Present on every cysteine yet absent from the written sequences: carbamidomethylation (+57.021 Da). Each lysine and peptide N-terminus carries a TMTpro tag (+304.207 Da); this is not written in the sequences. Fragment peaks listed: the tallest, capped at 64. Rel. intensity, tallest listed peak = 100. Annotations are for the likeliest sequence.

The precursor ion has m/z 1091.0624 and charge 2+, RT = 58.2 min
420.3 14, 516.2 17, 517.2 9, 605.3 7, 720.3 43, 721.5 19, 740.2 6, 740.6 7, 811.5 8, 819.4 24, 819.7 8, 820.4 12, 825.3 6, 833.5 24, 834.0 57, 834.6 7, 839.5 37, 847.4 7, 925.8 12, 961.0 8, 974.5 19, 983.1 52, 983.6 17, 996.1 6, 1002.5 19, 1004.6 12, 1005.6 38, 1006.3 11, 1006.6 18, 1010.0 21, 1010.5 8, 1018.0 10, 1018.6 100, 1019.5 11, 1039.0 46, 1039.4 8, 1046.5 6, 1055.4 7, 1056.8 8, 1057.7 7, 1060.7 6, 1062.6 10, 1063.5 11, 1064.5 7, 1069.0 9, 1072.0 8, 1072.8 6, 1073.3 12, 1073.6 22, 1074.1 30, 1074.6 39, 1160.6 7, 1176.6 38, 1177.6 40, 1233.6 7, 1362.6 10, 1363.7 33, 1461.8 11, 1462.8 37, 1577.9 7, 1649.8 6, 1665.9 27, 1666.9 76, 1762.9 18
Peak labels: 420.3 = b(1) | 516.2 = y(5) | 605.3 = b(3) | 720.3 = b(4) | 721.5 = b(4) M+1 | 819.4 = b(5) | 833.5 = b(10)^2 | 1005.6 = y(7) | 1018.0 = b(14)^2 | 1062.6 = b(7) | 1176.6 = y(9) | 1233.6 = b(9) | 1362.6 = y(10) | 1461.8 = y(11) | 1665.9 = b(10) | 1762.9 = b(11)
Sequences that fit:
  DANDVWGNGKPSNAQ, 99%
Modified residues: only the fixed ones
Mass error: -0.2 ppm
Matched intensity: 26%
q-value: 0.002
From protein: Neutral metalloproteinase (KY5_0630c, A0A291Q2C1)
Protein's organism: Streptomyces formicae
Termini: one end was not made by the enzyme

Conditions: Biological source: Streptomyces formicae. Sample conditions: material: whole-cell biomass; medium: SFM agar; time: 5 days growth. The protein sample was treated with trypsin for digestion. Mass spectrometer Orbitrap Eclipse, fragmentation CID. Fragment m/z values are accurate only to about 0.5.